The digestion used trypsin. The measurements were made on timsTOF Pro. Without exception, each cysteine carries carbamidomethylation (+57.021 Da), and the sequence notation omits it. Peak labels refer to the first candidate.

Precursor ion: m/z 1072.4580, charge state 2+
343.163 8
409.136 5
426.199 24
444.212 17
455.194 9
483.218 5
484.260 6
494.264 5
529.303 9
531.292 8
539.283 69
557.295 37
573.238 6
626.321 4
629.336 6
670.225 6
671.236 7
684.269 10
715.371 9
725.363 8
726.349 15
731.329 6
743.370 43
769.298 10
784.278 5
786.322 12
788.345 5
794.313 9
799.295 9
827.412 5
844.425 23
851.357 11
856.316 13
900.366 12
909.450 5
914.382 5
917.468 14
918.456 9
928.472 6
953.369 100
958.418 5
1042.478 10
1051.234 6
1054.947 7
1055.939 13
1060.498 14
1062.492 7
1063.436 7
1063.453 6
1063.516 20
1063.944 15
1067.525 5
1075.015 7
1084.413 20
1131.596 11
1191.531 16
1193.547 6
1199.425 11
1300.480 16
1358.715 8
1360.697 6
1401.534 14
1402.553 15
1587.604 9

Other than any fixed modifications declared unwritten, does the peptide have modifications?
No modification to report.

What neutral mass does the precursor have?
Neutral mass: 2142.901 Da; formula: (m/z − 1.00728) × 2.

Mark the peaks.
343.163 is b3, 426.199 is b4-H2O, 444.212 is b4, 455.194 is y4, 539.283 is b5-H2O, 557.295 is b5, 684.269 is y6, 715.371 is a6, 725.363 is b6-H2O, 726.349 is b6-NH3, 743.370 is b6, 794.313 is y14^2, 799.295 is y7, 844.425 is b7, 856.316 is y8, 953.369 is y9, 1042.478 is b9-H2O, 1060.498 is b9, 1063.453 is p-H2O^2, 1063.944 is p-NH3^2, 1084.413 is y10, 1191.531 is b10, 1199.425 is y11, 1300.480 is y12, 1401.534 is y13, 1587.604 is y14

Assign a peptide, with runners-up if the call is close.
* DNLTLWTTDMPGDNDNAHN	99%

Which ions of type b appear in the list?
b3, b4, b5, b6, b7, b9 and b10.

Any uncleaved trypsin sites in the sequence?
Zero.